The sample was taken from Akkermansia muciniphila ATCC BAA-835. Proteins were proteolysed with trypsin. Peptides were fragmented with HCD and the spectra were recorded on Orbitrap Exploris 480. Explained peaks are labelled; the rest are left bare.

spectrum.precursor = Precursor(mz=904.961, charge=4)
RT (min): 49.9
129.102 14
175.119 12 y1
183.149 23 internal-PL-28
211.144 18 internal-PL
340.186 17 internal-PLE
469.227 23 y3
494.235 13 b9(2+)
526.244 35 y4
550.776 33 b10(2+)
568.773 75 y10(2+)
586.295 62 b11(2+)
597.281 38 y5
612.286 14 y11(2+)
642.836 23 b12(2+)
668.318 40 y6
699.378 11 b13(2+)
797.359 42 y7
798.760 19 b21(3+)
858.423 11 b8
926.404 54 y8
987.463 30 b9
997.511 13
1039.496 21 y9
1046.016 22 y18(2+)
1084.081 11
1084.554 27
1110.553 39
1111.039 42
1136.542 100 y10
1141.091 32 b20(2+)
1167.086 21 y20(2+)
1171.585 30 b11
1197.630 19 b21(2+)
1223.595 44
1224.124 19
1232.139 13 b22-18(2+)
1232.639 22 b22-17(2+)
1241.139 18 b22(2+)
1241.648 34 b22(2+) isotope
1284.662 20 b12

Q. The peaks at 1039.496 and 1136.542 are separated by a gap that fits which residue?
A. The observed gap, 97.046, agrees with the residue mass of proline (P), 97.053.

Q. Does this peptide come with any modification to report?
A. No, none to report.

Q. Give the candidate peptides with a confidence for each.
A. EASDKDVLELALIENLQRENLSPLEEAAGYMR (prob. 0.99)

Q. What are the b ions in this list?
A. b8, b9, b10, b11, b12, b13, b20, b21 and b22.